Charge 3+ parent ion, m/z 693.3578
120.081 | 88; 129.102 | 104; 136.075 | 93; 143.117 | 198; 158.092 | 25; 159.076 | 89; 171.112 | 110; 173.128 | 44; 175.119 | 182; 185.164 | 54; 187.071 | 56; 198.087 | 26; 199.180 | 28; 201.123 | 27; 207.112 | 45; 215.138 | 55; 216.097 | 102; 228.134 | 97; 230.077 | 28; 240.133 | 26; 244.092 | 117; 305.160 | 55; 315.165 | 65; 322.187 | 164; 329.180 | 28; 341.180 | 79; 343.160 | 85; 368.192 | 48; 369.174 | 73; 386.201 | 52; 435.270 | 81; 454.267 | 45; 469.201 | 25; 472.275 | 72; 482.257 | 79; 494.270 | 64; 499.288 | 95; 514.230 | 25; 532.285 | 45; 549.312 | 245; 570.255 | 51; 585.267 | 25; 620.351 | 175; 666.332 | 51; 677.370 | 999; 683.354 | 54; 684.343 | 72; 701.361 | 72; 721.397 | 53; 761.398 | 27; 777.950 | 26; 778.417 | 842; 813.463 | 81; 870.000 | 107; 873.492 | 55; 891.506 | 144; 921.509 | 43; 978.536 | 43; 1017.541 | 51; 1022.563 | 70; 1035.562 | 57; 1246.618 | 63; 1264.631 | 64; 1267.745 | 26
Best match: ITNLC(cam)VIGGDGSLTGANIFR
Confidence: toss-up, 50%
Next best: ITNLC(cam)VIGGDGSLTGANLFR - toss-up, 50%
Mass alone cannot separate the I and L versions.
Peak labels (best match): immonium F (120.081); internal IG-CO (143.117); y1-NH3 (158.092); internal TG (159.076); internal IG (171.112); internal SL-CO (173.128); y1 (175.119); internal TN-H2O (198.087); internal SL (201.123); b2 (215.138); internal TN (216.097); internal NL (228.134); internal GGD (230.077); y2-NH3 (305.160); y2 (322.187); b3 (329.180); internal IGGD (343.160); y3 (435.270); y4-NH3 (532.285); y4 (549.312); b5-NH3 (585.267); y5 (620.351); y6 (677.370); b6-H2O (683.354); b6-NH3 (684.343); b6 (701.361); y7-NH3 (761.398); y7 (778.417); y8-H2O (873.492); y8 (891.506); y9 (978.536); y10-H2O (1017.541); y10 (1035.562); y13-H2O (1246.618); y13 (1264.631)

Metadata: Taxon: Homo sapiens. These are HCD spectra.